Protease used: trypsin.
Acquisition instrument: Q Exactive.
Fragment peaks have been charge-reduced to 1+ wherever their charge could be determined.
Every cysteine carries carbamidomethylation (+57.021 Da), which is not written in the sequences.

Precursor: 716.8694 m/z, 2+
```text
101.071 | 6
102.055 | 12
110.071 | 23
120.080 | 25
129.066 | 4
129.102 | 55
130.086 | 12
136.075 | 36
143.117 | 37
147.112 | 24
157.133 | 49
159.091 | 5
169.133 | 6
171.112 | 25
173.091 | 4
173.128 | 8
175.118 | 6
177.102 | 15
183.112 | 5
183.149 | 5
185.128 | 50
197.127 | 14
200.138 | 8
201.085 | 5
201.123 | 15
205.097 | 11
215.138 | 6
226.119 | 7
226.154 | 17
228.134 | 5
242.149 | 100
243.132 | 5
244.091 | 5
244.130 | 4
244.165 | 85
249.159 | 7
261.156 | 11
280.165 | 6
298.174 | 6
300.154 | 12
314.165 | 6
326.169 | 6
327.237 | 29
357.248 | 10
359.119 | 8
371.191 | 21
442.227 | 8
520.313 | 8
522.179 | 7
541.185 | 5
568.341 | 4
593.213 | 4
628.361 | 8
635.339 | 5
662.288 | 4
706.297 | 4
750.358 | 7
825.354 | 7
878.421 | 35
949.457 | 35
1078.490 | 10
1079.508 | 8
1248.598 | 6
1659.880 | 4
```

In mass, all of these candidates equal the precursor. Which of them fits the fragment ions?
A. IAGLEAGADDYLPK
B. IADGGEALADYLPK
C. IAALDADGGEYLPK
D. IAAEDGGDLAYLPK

Best fit: A

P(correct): 99%
Ions assigned: 101.071: internal AG-CO | 102.055: E immonium | 129.066: internal AG | 129.102: y1-H2O+ | 130.086: y1-NH3+ | 136.075: Y immonium | 143.117: internal GL-CO | 147.112: y1+ | 157.133: a2+ | 171.112: internal GL | 173.091: internal EA-CO | 185.128: b2+ | 201.085: internal EA | 215.138: internal LE-CO | 226.154: y2-H2O+ | 242.149: b3+ | 243.132: internal LE | 244.091: internal GAD | 244.165: y2+ | 300.154: internal GLE | 357.248: y3+ | 359.119: internal GADD | 371.191: internal AGLE | 520.313: y4+ | 635.339: y5+ | 750.358: y6+ | 878.421: y8+ | 949.457: y9+ | 1078.490: y10+ | 1248.598: y12+